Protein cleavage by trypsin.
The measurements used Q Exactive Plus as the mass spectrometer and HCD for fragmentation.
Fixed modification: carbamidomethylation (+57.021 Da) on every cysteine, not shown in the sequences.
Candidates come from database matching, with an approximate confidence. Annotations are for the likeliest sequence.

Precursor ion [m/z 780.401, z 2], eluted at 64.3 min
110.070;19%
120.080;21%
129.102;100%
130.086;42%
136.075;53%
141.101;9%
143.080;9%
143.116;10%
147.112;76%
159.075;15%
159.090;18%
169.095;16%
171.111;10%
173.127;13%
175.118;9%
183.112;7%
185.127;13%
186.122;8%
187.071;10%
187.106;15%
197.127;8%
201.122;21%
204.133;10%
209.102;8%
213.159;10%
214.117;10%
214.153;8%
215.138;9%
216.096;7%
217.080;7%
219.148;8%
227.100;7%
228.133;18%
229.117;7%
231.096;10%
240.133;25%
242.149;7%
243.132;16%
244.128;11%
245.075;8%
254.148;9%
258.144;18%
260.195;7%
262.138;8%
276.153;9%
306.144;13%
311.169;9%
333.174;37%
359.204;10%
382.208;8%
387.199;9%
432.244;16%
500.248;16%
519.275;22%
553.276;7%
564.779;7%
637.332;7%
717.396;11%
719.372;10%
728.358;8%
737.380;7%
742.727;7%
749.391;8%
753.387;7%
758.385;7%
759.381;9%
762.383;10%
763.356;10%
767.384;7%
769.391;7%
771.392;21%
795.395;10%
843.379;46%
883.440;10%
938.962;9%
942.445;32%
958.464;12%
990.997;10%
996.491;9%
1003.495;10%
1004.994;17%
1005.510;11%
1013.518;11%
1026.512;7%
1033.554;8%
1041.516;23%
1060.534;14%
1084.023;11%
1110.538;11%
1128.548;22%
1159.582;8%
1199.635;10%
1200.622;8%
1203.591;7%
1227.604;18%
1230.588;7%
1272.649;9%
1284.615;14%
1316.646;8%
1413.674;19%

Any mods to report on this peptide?
Yes, this peptide has deamidation on N4 and deamidation on Q13.

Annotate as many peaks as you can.
y1 at 147.112, y2 at 276.153, y3 at 333.174, y4 at 432.244, y5 at 519.275, y7++ at 359.204, y10 at 1060.534, b4 at 500.248, b6 at 728.358, b7 at 843.379, b8 at 942.445, b9 at 1041.516, b10 at 1128.548, b10++ at 564.779, b11 at 1227.604, b12 at 1284.615, b13 at 1413.674, y1-H2O at 129.102, y1-NH3 at 130.086, y2-H2O at 258.144, b10-H2O at 1110.538, a9 at 1013.518, prec-H2O++ at 771.392, SVG internal at 244.128

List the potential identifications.
RVEN(+0.98)VEDVVSVGQ(+0.98)K
Certainty: 95%

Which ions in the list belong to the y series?
y1, y2, y3, y4, y5, y7 and y10.

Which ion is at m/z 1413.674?
You are looking at b13 at m/z 1413.674, which corresponds to the first 13 residues (RVENVEDVVSVGQ), charge 1+.